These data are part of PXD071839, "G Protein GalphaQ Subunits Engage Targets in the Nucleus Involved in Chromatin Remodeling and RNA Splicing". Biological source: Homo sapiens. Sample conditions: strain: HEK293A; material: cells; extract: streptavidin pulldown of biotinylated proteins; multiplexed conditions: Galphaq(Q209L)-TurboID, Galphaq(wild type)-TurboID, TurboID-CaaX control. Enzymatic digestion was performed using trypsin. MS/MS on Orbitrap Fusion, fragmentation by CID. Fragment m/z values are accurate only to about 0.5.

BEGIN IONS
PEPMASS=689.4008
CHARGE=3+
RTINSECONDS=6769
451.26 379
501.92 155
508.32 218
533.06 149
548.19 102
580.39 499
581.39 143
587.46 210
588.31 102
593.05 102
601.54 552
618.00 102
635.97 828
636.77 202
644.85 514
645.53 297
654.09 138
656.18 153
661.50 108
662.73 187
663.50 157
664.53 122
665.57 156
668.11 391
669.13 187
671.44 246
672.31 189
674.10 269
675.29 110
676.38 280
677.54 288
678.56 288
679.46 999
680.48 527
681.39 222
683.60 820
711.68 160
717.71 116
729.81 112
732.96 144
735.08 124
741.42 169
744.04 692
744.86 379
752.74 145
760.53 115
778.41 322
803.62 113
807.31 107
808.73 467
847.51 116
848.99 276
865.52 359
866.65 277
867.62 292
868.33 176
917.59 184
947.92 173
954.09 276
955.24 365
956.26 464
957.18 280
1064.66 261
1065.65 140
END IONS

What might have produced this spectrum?
[+304.2071]-NISAINFHSVVEK[+304.2071]
Est. probability: 99%

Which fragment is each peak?
y1 451.26
y6^2 501.92
b7^2 533.06
y2 580.39
y2+i 581.39
b8^2 601.54
b9-18^2 635.97
b9^2 644.85
y3 679.46
y3+i 680.48
p-18^3 683.60
b11^2 744.04
y4 778.41
b12^2 808.73
y5-18 847.51
y5 865.52
b6 917.59
b7 1064.66
b7+i 1065.65

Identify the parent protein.
Protein TASOR (TASOR, Q9UK61), residues 544 to 556.

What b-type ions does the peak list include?
b6, b7, b8, b9, b11 and b12.

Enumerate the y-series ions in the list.
y1, y2, y3, y4, y5 and y6.